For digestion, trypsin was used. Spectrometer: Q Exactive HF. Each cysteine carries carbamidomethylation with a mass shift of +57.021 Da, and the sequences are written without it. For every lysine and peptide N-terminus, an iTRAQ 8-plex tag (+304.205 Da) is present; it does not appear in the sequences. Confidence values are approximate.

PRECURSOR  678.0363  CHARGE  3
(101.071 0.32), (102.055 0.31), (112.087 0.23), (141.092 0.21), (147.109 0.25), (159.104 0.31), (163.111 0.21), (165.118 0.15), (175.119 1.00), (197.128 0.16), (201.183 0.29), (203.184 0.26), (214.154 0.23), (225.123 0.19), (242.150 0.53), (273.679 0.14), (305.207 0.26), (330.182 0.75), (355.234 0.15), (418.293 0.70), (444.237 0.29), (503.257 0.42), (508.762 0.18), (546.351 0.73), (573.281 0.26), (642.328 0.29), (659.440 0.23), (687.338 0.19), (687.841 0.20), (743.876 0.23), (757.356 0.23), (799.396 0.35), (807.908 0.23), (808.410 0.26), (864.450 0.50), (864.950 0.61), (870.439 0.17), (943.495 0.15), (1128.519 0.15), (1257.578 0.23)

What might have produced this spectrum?
#1 IQLVEEELDRAQER: near certain

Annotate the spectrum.
101.071: immonium Q | 102.055: immonium E | 112.087: immonium R-NH3 | 175.119: y1 | 214.154: int. QL-CO | 242.150: int. QL | 330.182: y5++ | 418.293: b1 | 444.237: y7++ | 503.257: y4 | 508.762: y8++ | 546.351: b2 | 573.281: y9++ | 642.328: y5-NH3 | 659.440: b3 | 687.338: y11++ | 687.841: y11++ isotope | 743.876: y12++ | 757.356: y6-NH3 | 799.396: y13-NH3++ | 807.908: y13++ | 808.410: y13++ isotope | 870.439: y7-NH3 | 1128.519: y9-NH3 | 1257.578: y10-NH3

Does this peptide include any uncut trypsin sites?
1 altogether: after R10.

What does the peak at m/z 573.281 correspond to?
Assignment for m/z 573.281: y9++, i.e. the last 9 residues (EELDRAQER), charge 2+.

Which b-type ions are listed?
b1, b2 and b3.